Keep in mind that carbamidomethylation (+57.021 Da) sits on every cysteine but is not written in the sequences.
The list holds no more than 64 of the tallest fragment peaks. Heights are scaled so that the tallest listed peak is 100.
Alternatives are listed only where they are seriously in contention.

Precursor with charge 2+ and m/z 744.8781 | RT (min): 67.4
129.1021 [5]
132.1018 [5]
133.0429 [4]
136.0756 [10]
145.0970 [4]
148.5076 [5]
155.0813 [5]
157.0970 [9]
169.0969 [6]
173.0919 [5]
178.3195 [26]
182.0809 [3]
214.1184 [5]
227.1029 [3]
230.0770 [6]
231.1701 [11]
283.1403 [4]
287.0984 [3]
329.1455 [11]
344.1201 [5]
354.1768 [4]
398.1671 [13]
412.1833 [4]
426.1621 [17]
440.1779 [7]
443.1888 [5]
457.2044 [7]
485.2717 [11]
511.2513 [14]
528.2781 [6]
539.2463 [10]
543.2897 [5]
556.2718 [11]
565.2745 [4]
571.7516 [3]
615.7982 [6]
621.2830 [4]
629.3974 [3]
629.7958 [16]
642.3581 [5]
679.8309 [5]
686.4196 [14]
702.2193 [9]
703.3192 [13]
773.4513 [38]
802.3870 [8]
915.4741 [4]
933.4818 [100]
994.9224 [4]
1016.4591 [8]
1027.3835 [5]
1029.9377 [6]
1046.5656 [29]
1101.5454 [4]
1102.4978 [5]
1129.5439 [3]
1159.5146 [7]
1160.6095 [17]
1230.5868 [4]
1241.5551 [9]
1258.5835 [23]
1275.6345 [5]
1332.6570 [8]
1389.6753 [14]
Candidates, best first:
  VGGDNLCSGRLEVL: near certain
Theoretical neutral mass: 1487.7402 Da | Precursor error: +1.0 ppm | Intensity explained: 66% | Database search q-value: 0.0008 | Source protein: CD5 antigen-like (CD5L, O43866) | Stretches of unproven order: none
Matched peaks:
| m/z | ion |
|---|---|
| 129.1021 | a2 |
| 132.1018 | y1 |
| 133.0429 | C(cam) immonium |
| 157.0970 | b2 |
| 214.1184 | b3 |
| 230.0770 | int DN |
| 231.1701 | y2 |
| 287.0984 | int GDN |
| 329.1455 | b4 |
| 344.1201 | int GGDN |
| 426.1621 | b5-NH3 |
| 443.1888 | b5 |
| 528.2781 | a6 |
| 539.2463 | b6-NH3 |
| 556.2718 | b6 |
| 565.2745 | b11²⁺ |
| 621.2830 | b12-NH3²⁺ |
| 629.3974 | y5 |
| 629.7958 | b12²⁺ |
| 686.4196 | y6 |
| 773.4513 | y7 |
| 915.4741 | y8-H2O |
| 933.4818 | y8 |
| 1016.4591 | b10 |
| 1046.5656 | y9 |
| 1101.5454 | a11 |
| 1129.5439 | b11 |
| 1160.6095 | y10 |
| 1230.5868 | a12 |
| 1241.5551 | b12-NH3 |
| 1258.5835 | b12 |
| 1275.6345 | y11 |
| 1332.6570 | y12 |
| 1389.6753 | y13 |

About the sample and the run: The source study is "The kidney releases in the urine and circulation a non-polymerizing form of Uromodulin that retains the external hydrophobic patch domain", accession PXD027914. organism=Homo sapiens. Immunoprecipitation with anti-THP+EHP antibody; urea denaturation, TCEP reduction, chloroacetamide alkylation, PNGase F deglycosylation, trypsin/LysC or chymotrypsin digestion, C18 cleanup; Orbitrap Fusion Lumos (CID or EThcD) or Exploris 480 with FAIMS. Sample details: method: Orbitrap Fusion Lumos, chymotrypsin digest, EThcD. Cleaved with chymotrypsin. The experiment used HCD for fragmentation.